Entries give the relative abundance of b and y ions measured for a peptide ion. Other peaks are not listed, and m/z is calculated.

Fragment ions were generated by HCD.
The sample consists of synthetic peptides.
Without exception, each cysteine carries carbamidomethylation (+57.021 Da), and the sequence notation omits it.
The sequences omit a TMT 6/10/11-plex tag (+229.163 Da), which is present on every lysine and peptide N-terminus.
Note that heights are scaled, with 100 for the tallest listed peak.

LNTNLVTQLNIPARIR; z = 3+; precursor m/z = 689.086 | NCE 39
175.12 52 y1
288.20 10 y2
306.70 29 y5 2+
343.25 23 b1
363.24 10 y6 2+
420.26 13 y7 2+
457.30 19 b2
476.81 6 y8 2+
540.84 10 y9 2+
558.34 19 b3
591.36 16 y10 2+
612.39 58 y5
640.89 6 y11 2+
672.39 100 b4
697.44 3 y12 2+
725.48 6 y6
754.46 3 y13 2+
785.47 74 b5
804.98 3 y14 2+
839.52 16 y7
862.00 13 y15 2+
884.54 29 b6
889.53 10 b14 2+
946.07 6 b15 2+
952.61 6 y8
985.59 10 b7
1080.66 3 y9
1113.65 6 b8
1181.71 6 y10

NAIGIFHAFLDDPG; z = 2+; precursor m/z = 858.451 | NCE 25
173.09 6 y2
288.12 2 y3
344.21 1 b1
415.25 2 b2
491.79 10 b7 2+
516.23 2 y5
527.31 20 b8 2+
585.36 2 b4
600.84 22 b9 2+
657.38 15 b10 2+
663.30 3 y6
698.44 7 b5
714.90 26 b11 2+
772.41 100 b12 2+
820.94 3 b13 2+
845.51 9 b6
871.39 1 y8
982.57 5 b7
1018.46 2 y9
1053.60 5 b8
1200.67 2 b9
1543.81 1 b12

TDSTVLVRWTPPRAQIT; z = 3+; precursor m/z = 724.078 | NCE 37
120.07 17 y1
331.22 17 b1
446.24 83 b2
533.28 33 b3
551.33 83 b8 2+
634.32 67 b4
644.37 17 b9 2+
685.40 17 y6
694.89 100 b10 2+
733.39 100 b5
782.45 100 y7
846.48 67 b6
862.99 67 y15 2+
883.50 50 y8
945.55 17 b7
1069.58 50 y9

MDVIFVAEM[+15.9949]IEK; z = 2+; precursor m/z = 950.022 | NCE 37
361.21 15 b1
376.28 39 y1
476.24 100 b2
505.32 22 y2
575.31 62 b3
618.40 13 y3
688.39 59 b4
765.44 2 y4
835.46 55 b5
894.48 2 y5
934.53 37 b6
965.52 6 y6
1005.56 21 b7
1064.59 2 y7
1134.61 17 b8
1211.65 4 y8
1281.64 2 b9
1324.74 2 y9
1423.81 1 y10
1523.77 1 b11

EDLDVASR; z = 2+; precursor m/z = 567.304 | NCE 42
175.12 54 y1
262.15 8 y2
333.19 9 y3
359.21 15 b1
432.26 92 y4
474.24 43 b2
547.28 5 y5
587.32 12 b3
660.37 25 y6
702.35 100 b4
775.39 9 y7
801.42 18 b5
872.46 9 b6

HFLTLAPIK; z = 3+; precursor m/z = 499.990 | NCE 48
184.12 4 b1 2+
257.65 12 b2 2+
293.71 5 y3 2+
314.19 4 b3 2+
364.72 3 b4 2+
367.23 100 b1
376.28 69 y1
489.36 35 y2
514.30 62 b2
586.41 34 y3
627.38 19 b3
657.45 4 y4
728.43 9 b4

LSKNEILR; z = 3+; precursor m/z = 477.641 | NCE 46
175.12 100 y1
288.20 10 y2
343.25 22 b1
394.28 21 b3 2+
401.29 17 y3
430.29 9 b2
451.30 39 b4 2+
501.32 4 y6 2+
515.82 39 b5 2+
530.33 7 y4
544.83 4 y7 2+
572.36 3 b6 2+
628.90 3 b7 2+
644.37 8 y5

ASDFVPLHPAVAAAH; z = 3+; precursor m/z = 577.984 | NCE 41
156.08 79 y1
227.11 20 y2
298.15 10 y3
301.21 7 b1
318.68 3 y7 2+
369.19 10 y4
387.21 2 y8 2+
388.24 4 b2
468.26 6 y5
503.27 100 b3
539.29 5 y6
548.80 7 b8 2+
597.33 2 b9 2+
632.85 5 b10 2+
636.35 14 y7
650.33 81 b4
682.38 2 b11 2+
749.40 69 b5
846.46 11 b6
959.54 18 b7
1096.60 1 b8

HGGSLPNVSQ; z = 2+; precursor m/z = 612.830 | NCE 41
147.08 28 y1
234.11 24 y2
341.20 9 b5 2+
367.23 20 b1
389.72 2 b6 2+
424.25 8 b2
446.75 4 b7 2+
481.27 14 b3
496.28 1 b8 2+
544.27 2 y5
568.30 96 b4
681.39 100 b5
778.44 2 b6
892.48 42 b7

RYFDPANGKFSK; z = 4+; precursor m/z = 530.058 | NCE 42
193.64 5 b1 2+
275.17 3 b2 2+
348.71 5 b3 2+
376.28 8 y1
386.27 2 b1
406.22 100 b4 2+
454.75 3 b5 2+
463.31 9 y2
484.32 1 y4 2+
490.26 1 b6 2+
512.83 6 y5 2+
569.85 9 y6 2+
605.37 7 y7 2+
610.38 11 y3
653.90 31 y8 2+
696.40 3 b3
811.43 8 b4

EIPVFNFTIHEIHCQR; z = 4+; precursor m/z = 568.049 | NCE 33
175.12 3 y1
300.64 2 y4 2+
303.18 2 y2
357.18 2 y5 2+
359.21 14 b1
421.70 1 y6 2+
447.56 1 y10 3+
463.21 9 y3
472.30 100 b2
490.23 28 y7 2+
546.77 10 y8 2+
569.35 6 b3
597.30 15 y9 2+
600.27 14 y4
668.42 49 b4
670.83 16 y10 2+
713.35 11 y5
727.85 17 y11 2+
801.39 14 y12 2+
815.49 6 b5
842.39 14 y6
850.92 1 y13 2+
929.53 3 b6
979.45 13 y7
1092.54 3 y8
1193.58 2 y9

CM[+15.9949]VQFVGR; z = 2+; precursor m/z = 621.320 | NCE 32
175.12 100 y1
232.14 26 y2
331.21 15 y3
390.20 66 b1
478.28 21 y4
537.24 19 b2
606.34 28 y5
636.30 26 b3
705.40 32 y6
764.36 60 b4
852.44 13 y7
911.43 49 b5
1010.50 25 b6
1067.52 19 b7

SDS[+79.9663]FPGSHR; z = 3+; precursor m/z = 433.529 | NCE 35
156.59 1 y2 2+
175.12 31 y1
200.11 2 y3 2+
277.15 74 y5 2+
312.18 8 y2
317.20 7 b1
399.21 19 y3
432.23 34 b2
456.23 100 y4
553.28 95 y5